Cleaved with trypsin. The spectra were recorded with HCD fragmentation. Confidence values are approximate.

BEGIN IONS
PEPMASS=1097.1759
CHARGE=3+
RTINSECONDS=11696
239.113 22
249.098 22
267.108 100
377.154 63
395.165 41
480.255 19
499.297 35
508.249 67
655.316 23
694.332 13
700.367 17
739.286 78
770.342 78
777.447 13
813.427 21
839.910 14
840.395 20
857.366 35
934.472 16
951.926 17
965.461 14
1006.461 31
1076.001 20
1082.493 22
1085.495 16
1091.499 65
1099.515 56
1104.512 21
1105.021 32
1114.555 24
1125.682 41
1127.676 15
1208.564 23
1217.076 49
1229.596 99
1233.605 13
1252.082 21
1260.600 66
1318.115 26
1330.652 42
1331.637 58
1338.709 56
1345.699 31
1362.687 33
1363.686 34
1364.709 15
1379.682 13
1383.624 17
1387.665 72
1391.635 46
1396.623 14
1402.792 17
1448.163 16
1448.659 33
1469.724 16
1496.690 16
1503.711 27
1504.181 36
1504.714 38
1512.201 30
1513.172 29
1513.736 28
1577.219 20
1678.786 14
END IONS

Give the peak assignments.
499.297 -> y4 | 700.367 -> y6 +SN | 934.472 -> y8 +SF | 1233.605 -> y11 +GNQ | 1330.652 -> y12 +P | 1387.665 -> y13 +G | 694.332 -> y13^2+ | 1678.786 -> y16 +GPH | 839.910 -> y16^2+ | 1076.001 -> y20^2+ | 1104.512 -> y21^2+ +G | 1217.076 -> y23^2+ +PQ | 1260.600 -> y24^2+ +S | 1318.115 -> y25^2+ +D | 1391.635 -> y26^2+ +F | 1448.163 -> y27^2+ +I | 1512.201 -> y28^2+ +Q | 267.108 -> b2 +HE | 395.165 -> b3 +Q | 508.249 -> b4 +I | 655.316 -> b5 +F | 770.342 -> b6 +D | 857.366 -> b7 +S | 1082.493 -> b9 +PQ | 951.926 -> b17^2+ | 1208.564 -> y23-NH3^2+ | 1252.082 -> y24-NH3^2+ | 1503.711 -> y28-NH3^2+ | 249.098 -> b2-H2O | 377.154 -> b3-H2O | 239.113 -> a2 | 480.255 -> a4 | 1091.499 -> precursor-NH3^3+ | 1105.021 -> y21^2+ isotope | 1448.659 -> y27^2+ isotope

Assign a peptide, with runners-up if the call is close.
1. HEQIFDSPQGPNFNGPHGPGNQSFSNPLNR | 99%

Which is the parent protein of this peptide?
Pre-mRNA cleavage complex 2 protein Pcf11 (PCF11, O94913), residues 1155 to 1184.

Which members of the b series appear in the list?
b2, b3, b4, b5, b6, b7, b9 and b17.

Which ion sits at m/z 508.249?
The signal at m/z 508.249 corresponds to b4, namely the first 4 residues (HEQI), charge 1+.

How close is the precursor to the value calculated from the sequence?
The expected m/z is 1097.1768, making the error -0.8 ppm.